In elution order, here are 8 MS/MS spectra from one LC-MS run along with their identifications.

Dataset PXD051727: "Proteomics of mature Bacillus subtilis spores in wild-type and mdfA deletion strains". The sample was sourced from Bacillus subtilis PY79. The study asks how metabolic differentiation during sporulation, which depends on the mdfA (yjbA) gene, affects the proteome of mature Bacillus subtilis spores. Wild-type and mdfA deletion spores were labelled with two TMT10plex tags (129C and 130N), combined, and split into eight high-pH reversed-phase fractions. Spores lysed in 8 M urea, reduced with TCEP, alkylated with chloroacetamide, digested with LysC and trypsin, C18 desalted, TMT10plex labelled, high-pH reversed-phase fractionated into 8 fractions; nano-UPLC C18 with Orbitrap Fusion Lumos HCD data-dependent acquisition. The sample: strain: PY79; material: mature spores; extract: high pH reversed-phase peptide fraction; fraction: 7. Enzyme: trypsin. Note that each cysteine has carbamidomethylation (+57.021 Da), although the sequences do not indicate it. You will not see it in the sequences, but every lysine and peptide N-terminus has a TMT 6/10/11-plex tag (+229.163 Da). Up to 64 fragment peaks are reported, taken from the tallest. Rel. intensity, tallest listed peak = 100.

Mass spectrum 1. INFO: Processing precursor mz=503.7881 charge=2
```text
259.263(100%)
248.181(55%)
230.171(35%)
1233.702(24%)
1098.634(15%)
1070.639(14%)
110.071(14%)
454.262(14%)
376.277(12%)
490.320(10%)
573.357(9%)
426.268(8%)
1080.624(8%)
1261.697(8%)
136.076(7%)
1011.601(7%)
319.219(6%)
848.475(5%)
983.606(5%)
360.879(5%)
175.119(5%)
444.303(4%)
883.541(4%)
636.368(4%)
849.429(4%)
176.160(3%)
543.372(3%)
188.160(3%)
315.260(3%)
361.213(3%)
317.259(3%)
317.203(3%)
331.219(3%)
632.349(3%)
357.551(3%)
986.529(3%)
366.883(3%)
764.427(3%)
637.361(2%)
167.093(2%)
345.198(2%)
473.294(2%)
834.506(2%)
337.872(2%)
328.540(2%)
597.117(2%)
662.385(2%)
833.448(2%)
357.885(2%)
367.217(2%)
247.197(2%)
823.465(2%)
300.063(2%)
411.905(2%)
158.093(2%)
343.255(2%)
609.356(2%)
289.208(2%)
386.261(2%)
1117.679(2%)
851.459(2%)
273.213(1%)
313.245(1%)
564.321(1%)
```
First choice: DSISLSR (confidence 0.90)
Intensity explained: 11% | Bonds covered: 3 of 6 | Protein match: Putative dipeptidase YkvY (ykvY, O31689) | Location: 105-111
Matched peaks: y1-NH3 at 158.093 | y1 at 175.119 | whole tag at 230.171 | a1 at 317.203 | b1 at 345.198 | b4 at 632.349 | y6 at 662.385

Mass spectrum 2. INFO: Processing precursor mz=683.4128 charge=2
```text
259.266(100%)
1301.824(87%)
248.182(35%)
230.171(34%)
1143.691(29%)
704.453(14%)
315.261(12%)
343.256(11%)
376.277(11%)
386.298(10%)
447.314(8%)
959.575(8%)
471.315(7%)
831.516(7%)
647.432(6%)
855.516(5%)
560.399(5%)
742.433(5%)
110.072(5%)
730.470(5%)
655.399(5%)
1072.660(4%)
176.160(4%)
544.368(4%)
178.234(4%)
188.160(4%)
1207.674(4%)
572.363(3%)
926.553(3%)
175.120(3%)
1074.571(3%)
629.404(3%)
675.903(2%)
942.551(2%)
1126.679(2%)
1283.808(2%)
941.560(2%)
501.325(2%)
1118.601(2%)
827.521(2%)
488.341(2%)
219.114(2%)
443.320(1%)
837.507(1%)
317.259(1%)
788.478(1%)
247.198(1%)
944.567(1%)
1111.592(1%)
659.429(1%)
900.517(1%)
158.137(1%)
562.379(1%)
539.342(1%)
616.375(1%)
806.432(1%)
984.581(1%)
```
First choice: IQTM[Oxidation]SLAK (confidence 0.90)
Intensity explained: 29% | Bonds covered: 7 of 7 | Protein match: Purine biosynthesis transcriptional repressor PurR (purR, P37551) | Location: 183-190
Matched peaks: whole tag at 230.171 | a1 at 315.261 | b1 at 343.256 | y1 at 376.277 | a2 at 443.320 | y2 at 447.314 | b2 at 471.315 | a3 at 544.368 | y3 at 560.399 | b3 at 572.363 | y4 at 647.432 | b4-CH4SO at 655.399 | y5-CH4SO at 730.470 | b5-CH4SO at 742.433 | b5 at 806.432 | y6-CH4SO at 831.516 | b6-CH4SO at 855.516 | b7-CH4SO at 926.553 | y7-CH4SO at 959.575

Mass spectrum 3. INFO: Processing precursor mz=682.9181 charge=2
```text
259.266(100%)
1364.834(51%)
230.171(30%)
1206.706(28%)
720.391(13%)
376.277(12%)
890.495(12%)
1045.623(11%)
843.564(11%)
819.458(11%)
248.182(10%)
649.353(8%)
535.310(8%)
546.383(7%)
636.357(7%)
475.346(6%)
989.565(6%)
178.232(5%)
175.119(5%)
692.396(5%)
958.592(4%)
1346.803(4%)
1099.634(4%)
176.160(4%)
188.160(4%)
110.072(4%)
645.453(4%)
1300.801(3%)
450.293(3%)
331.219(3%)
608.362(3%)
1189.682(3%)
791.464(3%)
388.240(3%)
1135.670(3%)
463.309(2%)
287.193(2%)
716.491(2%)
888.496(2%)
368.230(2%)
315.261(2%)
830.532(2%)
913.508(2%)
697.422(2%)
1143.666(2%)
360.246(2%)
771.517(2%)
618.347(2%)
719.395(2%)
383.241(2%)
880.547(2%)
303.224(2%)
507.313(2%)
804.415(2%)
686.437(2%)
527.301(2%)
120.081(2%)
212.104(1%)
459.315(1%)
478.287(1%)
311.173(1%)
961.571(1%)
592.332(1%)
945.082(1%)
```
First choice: GTFNAVAVK (confidence 0.99)
Intensity explained: 42% | Bonds covered: 8 of 8 | Protein match: Chaperonin GroEL (groEL, P28598) | Location: 267-275
Matched peaks: Imm-F at 120.081 | whole tag at 230.171 | b1 at 287.193 | a2 at 360.246 | y1 at 376.277 | b2 at 388.240 | y2 at 475.346 | a3 at 507.313 | b3 at 535.310 | y3 at 546.383 | y4 at 645.453 | b4 at 649.353 | a5 at 692.396 | y5 at 716.491 | b5 at 720.391 | a6 at 791.464 | b6 at 819.458 | y6 at 830.532 | b7 at 890.495 | a8 at 961.571 | b8 at 989.565 | parent at 1364.834

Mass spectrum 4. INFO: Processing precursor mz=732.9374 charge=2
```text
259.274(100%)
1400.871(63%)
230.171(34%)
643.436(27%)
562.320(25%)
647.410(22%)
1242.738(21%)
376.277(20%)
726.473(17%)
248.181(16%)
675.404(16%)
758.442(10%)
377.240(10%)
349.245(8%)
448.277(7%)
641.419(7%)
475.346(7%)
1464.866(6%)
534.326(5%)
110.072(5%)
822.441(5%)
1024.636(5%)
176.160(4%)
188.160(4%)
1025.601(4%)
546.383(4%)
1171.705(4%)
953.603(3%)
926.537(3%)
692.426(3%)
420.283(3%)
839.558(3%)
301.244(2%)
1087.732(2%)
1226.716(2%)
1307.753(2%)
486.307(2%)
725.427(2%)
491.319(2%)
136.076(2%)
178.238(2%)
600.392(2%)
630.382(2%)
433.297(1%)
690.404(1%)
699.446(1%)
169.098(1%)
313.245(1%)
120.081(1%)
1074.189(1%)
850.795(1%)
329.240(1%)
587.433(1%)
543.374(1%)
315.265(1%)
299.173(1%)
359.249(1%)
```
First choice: FANIM[Oxidation]PAVK (confidence 0.99)
Intensity explained: 48% | Bonds covered: 8 of 8 | Protein match: Phosphoribosylformylglycinamidine synthase subunit PurQ (purQ, P12041) | Location: 65-73
Matched peaks: Imm-F at 120.081 | whole tag at 230.171 | internal ANI at 299.173 | a1 at 349.245 | y1-NH3 at 359.249 | y1 at 376.277 | b1 at 377.240 | a2 at 420.283 | b2 at 448.277 | y2 at 475.346 | a3 at 534.326 | y3 at 546.383 | b3 at 562.320 | y4 at 643.436 | a4 at 647.410 | b4 at 675.404 | y5-CH4SO at 726.473 | b5-CH4SO at 758.442 | b5 at 822.441 | y6-CH4SO at 839.558 | b7-CH4SO at 926.537 | y7-CH4SO at 953.603 | y8-CH4SO at 1024.636 | b8-CH4SO at 1025.601 | parent at 1464.866

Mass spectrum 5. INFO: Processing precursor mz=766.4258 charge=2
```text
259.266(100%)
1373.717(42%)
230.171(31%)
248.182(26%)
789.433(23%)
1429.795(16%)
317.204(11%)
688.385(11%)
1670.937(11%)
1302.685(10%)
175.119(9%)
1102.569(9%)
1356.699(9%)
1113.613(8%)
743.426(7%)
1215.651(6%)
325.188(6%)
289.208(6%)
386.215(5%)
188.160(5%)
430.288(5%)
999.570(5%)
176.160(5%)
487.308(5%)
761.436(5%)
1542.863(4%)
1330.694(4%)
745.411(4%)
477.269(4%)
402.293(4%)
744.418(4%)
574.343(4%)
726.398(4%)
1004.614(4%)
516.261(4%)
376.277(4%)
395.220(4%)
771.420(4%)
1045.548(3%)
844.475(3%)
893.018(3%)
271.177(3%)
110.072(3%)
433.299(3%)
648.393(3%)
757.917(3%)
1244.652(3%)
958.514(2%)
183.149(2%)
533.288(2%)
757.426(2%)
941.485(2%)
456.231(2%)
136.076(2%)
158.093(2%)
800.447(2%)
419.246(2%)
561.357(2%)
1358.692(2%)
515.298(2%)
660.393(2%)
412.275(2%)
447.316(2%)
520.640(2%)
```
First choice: SLGSNTPINMIR (confidence 0.99)
Intensity explained: 41% | Bonds covered: 10 of 11 | Protein match: Small ribosomal subunit protein uS5 (rpsE, P21467) | Location: 127-138
Matched peaks: y1-NH3 at 158.093 | y1 at 175.119 | whole tag at 230.171 | y2-NH3 at 271.177 | a1 at 289.208 | b1 at 317.204 | internal PIN at 325.188 | a2 at 402.293 | b2-H2O at 412.275 | y3 at 419.246 | b2 at 430.288 | internal PINM at 456.231 | b3 at 487.308 | y4-NH3 at 516.261 | y4 at 533.288 | b4 at 574.343 | a5 at 660.393 | b5 at 688.385 | y6-NH3 at 726.398 | y6 at 743.426 | parent-H2O²⁺ at 757.426 | parent-NH3²⁺ at 757.917 | a6 at 761.436 | b6-H2O at 771.420 | b6 at 789.433 | y7 at 844.475 | y8-NH3 at 941.485 | y8 at 958.514 | b8 at 999.570 | y9 at 1045.548 | y10 at 1102.569 | b9 at 1113.613 | y11 at 1215.651 | b10 at 1244.652

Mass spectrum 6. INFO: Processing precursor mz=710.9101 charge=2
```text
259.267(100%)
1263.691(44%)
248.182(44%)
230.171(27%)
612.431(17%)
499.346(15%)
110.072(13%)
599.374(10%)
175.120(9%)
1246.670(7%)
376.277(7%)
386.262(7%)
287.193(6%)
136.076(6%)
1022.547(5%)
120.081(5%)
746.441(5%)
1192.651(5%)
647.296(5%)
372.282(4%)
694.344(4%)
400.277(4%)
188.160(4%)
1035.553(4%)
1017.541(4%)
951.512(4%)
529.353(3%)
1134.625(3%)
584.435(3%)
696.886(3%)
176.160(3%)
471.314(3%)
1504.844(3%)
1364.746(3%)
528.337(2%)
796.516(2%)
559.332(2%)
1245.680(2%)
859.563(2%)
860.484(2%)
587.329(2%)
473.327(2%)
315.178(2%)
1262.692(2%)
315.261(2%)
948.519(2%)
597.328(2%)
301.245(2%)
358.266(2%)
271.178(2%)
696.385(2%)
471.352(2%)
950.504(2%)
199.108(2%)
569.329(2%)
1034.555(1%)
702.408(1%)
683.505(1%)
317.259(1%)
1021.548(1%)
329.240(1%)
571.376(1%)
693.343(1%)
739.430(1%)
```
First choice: GLAGAFNSSVLR (confidence 0.90)
Intensity explained: 20% | Bonds covered: 9 of 11 | Protein match: ATP synthase gamma chain (atpG, P37810) | Location: 86-97
Matched peaks: Imm-F at 120.081 | y1 at 175.120 | whole tag at 230.171 | y2-NH3 at 271.178 | b1 at 287.193 | a2 at 372.282 | b2 at 400.277 | b3 at 471.314 | b4 at 528.337 | a5 at 571.376 | b5 at 599.374 | b6 at 746.441 | b7 at 860.484 | y9 at 950.504 | y10 at 1021.548 | b9 at 1034.555 | y11 at 1134.625

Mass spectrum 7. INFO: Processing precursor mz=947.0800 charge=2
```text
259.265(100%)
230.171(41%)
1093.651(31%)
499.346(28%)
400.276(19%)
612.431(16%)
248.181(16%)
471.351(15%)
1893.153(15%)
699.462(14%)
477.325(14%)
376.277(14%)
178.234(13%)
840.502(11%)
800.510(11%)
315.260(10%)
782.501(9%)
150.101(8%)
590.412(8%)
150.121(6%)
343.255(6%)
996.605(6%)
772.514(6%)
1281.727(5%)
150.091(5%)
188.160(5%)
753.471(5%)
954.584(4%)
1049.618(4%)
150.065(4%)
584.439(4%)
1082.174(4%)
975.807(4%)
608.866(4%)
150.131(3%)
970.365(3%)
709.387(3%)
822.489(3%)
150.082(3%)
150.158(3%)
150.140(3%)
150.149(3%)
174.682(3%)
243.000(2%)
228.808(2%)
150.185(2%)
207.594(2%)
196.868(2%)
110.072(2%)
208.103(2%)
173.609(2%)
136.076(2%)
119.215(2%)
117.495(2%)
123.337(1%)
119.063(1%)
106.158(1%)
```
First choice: LGVISTPGVSYLTK (confidence 0.99)
Intensity explained: 56% | Bonds covered: 12 of 13 | Protein match: Phosphoglucosamine mutase (glmM, O34824) | Location: 74-87
Matched peaks: Imm-Y at 136.076 | whole tag at 230.171 | a1 at 315.260 | b1 at 343.255 | y1 at 376.277 | b2 at 400.276 | a3 at 471.351 | y2 at 477.325 | b3 at 499.346 | a4 at 584.439 | y3 at 590.412 | b4 at 612.431 | b5 at 699.462 | y4 at 753.471 | a6 at 772.514 | b6-H2O at 782.501 | b6 at 800.510 | y5-H2O at 822.489 | y5 at 840.502 | b8 at 954.584 | y8 at 1093.651 | y10 at 1281.727 | parent at 1893.153

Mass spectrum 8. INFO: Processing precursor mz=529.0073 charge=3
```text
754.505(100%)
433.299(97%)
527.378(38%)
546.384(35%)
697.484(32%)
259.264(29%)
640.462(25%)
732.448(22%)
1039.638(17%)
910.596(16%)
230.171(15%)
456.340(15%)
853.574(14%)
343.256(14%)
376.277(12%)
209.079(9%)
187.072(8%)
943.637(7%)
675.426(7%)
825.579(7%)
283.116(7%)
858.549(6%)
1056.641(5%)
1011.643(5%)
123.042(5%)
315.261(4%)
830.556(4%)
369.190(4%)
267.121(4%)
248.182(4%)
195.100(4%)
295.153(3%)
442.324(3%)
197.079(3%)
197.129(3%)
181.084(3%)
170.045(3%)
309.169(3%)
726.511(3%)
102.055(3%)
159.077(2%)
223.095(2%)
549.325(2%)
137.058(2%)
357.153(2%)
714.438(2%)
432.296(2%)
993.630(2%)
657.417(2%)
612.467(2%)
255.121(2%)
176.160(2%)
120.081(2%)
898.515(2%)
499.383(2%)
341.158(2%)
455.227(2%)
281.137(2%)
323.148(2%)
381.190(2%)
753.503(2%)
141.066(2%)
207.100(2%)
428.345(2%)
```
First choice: IIALGGVGEIGK (confidence 0.99)
Intensity explained: 78% | Bonds covered: 11 of 11 | Protein match: Ribonuclease J2 (rnjB, O31760) | Location: 11-22
Matched peaks: Imm-E at 102.055 | internal GE-CO at 159.077 | internal GE at 187.072 | whole tag at 230.171 | a1 at 315.261 | b1 at 343.256 | y1 at 376.277 | a2 at 428.345 | y2 at 433.299 | b2 at 456.340 | a3 at 499.383 | b3 at 527.378 | y3 at 546.384 | a4 at 612.467 | b4 at 640.462 | y4-H2O at 657.417 | y4 at 675.426 | b5 at 697.484 | y5-H2O at 714.438 | a6 at 726.511 | y5 at 732.448 | b6 at 754.505 | a7 at 825.579 | b7 at 853.574 | b8 at 910.596 | a9 at 1011.643 | b9 at 1039.638